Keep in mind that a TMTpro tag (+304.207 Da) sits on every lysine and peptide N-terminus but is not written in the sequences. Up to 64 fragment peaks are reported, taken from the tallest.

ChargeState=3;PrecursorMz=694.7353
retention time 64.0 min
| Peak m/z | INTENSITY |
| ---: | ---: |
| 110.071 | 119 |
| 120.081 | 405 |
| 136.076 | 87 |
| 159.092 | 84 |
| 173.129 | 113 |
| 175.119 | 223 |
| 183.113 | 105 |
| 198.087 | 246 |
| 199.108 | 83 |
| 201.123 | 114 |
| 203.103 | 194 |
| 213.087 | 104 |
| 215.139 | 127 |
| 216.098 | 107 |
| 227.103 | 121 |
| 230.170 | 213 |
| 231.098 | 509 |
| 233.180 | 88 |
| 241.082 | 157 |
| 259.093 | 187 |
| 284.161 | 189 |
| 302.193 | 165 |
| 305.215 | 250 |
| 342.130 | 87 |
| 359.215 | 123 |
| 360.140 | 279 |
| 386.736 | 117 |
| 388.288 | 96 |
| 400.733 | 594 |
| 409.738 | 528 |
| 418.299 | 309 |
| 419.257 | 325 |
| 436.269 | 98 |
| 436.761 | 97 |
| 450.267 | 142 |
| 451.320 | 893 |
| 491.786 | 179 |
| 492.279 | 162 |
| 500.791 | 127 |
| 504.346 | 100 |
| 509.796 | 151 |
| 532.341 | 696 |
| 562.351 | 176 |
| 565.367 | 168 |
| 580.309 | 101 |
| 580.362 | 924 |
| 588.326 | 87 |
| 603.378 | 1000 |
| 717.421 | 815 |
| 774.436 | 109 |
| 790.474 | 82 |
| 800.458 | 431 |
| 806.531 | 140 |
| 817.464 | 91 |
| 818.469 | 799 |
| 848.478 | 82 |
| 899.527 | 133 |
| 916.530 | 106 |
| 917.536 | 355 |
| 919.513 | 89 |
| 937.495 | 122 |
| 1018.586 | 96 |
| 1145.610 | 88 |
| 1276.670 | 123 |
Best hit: NLANTVTEEILEK, 99%
Monoisotopic mass: 2081.1865 Da
Backbone bonds with an ion: 10 of 12
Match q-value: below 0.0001
Protein's organism: Homo sapiens
Residues whose order the peaks leave open: none
Annotation:
173.129	internal TV-CO
183.113	internal TV-H2O
198.087	internal NT-H2O
201.123	internal TV
203.103	internal TE-CO
213.087	internal TE-H2O
216.098	internal NT
231.098	internal TE
241.082	internal EE-H2O
259.093	internal EE
305.215	whole tag
342.130	internal TEE-H2O
360.140	internal TEE
419.257	b1+
451.320	y1+
504.346	a2+
532.341	b2+
562.351	y2-H2O+
580.362	y2+
603.378	b3+
717.421	b4+
790.474	a5+
800.458	b5-H2O+
806.531	y4+
818.469	b5+
899.527	b6-H2O+
917.536	b6+
1018.586	b7+
1276.670	b9+

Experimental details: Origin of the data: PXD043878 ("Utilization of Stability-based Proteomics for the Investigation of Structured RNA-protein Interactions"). Sampled organism(s): Homo sapiens. Recorded for this sample: strain: LNCaP; material: nuclear lysate. The proteins underwent trypsin digestion. Tandem mass spectra were obtained on Orbitrap Exploris 480 by means of HCD fragmentation.